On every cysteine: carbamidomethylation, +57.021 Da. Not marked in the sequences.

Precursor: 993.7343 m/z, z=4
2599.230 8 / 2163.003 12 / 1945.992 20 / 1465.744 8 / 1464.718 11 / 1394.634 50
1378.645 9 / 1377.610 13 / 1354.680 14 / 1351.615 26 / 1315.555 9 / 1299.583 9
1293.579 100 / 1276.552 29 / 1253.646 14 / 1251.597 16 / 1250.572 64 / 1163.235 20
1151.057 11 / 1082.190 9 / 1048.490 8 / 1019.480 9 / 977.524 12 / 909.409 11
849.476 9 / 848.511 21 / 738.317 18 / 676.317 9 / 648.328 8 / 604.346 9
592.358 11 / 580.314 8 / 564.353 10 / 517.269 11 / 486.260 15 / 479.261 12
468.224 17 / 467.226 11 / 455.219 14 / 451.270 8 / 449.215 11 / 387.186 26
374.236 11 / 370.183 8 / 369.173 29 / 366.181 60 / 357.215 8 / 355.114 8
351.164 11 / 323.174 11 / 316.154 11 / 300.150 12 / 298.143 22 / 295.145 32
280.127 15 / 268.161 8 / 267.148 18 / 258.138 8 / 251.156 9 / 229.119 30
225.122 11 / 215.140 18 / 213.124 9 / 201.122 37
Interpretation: EVSAVELTSTNLEWLHGCPPPYHTFEEPTYINLK [strong, 90%]
Mods: only the fixed ones
Monoisotopic mass: 3970.9088 Da
Precursor error: -0.2 ppm
Intensity explained: 31%
Backbone bonds with an ion: 14 of 33
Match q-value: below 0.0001
Order not fixed by the main ion series: E1-V2, E6-L7, T10-E13, W14-H16, G17-C18, P19-H23, F25-E26, E27-I31, N32-K34
What each peak is:
2599.230 8 = y(21) / 2163.003 12 = y(18) / 1945.992 20 = y(16) / 1465.744 8 = unknown / 1464.718 11 = unknown / 1394.634 50 = unknown
1378.645 9 = unknown / 1377.610 13 = unknown / 1354.680 14 = y(11) / 1351.615 26 = b(24)-NH3++ / 1315.555 9 = unknown / 1299.583 9 = unknown
1293.579 100 = unknown / 1276.552 29 = unknown / 1253.646 14 = y(10) / 1251.597 16 = unknown / 1250.572 64 = unknown / 1163.235 20 = unknown
1151.057 11 = b(21)-NH3++ / 1082.190 9 = y(27)+++ / 1048.490 8 = y(26)+++ / 1019.480 9 = y(25)+++ / 977.524 12 = y(8) / 909.409 11 = unknown
849.476 9 = unknown / 848.511 21 = unknown / 738.317 18 = unknown / 676.317 9 = unknown / 648.328 8 = unknown / 604.346 9 = unknown
592.358 11 = unknown / 580.314 8 = unknown / 564.353 10 = unknown / 517.269 11 = unknown / 486.260 15 = b(5) / 479.261 12 = unknown
468.224 17 = unknown / 467.226 11 = unknown / 455.219 14 = unknown / 451.270 8 = unknown / 449.215 11 = unknown / 387.186 26 = b(4)
374.236 11 = y(3) / 370.183 8 = unknown / 369.173 29 = b(4)-H2O / 366.181 60 = unknown / 357.215 8 = y(3)-NH3 / 355.114 8 = internal HGC
351.164 11 = unknown / 323.174 11 = unknown / 316.154 11 = b(3) / 300.150 12 = unknown / 298.143 22 = b(3)-H2O / 295.145 32 = unknown
280.127 15 = unknown / 268.161 8 = unknown / 267.148 18 = unknown / 258.138 8 = unknown / 251.156 9 = unknown / 229.119 30 = b(2)
225.122 11 = unknown / 215.140 18 = unknown / 213.124 9 = unknown / 201.122 37 = a(2)

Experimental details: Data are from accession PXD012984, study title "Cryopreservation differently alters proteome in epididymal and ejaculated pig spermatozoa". organism=Sus scrofa domesticus. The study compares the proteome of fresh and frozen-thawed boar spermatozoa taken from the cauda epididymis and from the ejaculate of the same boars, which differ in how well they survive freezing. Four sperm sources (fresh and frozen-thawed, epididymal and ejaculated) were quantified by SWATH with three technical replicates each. The sample: material: spermatozoa. Peptides were produced with trypsin as the protease. Acquisition was done on TripleTOF 5600.